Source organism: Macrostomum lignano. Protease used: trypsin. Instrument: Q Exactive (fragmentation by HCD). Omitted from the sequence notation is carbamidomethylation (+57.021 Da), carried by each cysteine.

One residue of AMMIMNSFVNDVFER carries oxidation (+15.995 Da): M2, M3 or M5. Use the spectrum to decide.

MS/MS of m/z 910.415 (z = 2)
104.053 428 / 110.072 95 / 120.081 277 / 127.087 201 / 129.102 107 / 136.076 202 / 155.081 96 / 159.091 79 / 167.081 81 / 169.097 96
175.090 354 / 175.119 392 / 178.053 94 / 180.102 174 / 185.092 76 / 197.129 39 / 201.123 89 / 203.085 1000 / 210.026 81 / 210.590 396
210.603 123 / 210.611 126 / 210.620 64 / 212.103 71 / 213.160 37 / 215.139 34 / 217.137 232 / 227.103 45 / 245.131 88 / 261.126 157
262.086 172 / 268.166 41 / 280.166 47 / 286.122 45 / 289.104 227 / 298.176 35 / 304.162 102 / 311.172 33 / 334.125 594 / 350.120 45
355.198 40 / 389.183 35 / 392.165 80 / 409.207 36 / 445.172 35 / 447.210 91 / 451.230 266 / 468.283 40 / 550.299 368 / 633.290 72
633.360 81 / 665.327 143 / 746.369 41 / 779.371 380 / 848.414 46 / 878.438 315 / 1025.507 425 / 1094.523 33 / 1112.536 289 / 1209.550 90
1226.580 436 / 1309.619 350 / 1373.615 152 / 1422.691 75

It is on M5, making the peptide AMMIM(+15.99)NSFVNDVFER. Take b3 at 334.125, b4 at 447.210 and y11 at 1373.615: this evidence fits M5 and not M3. What is seen for b2 at 203.085, b3 at 334.125 and y11 at 1373.615 fits M5 and does not fit M2.

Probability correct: 0.99
Assignments: 104.053 = imm. M, 120.081 = imm. F, 175.090 = a2, 175.119 = y1, 203.085 = b2, 217.137 = MI-CO internal, 245.131 = MI internal, 261.126 = IM(+15.99) internal, 262.086 = M(+15.99)N internal, 304.162 = y2, 334.125 = b3, 392.165 = MIM(+15.99) internal, 447.210 = b4, 451.230 = y3, 550.299 = y4, 665.327 = y5, 779.371 = y6, 878.438 = y7, 1025.507 = y8, 1094.523 = y9-H2O, 1112.536 = y9, 1209.550 = y10-NH3, 1226.580 = y10, 1309.619 = y11-CH4SO, 1373.615 = y11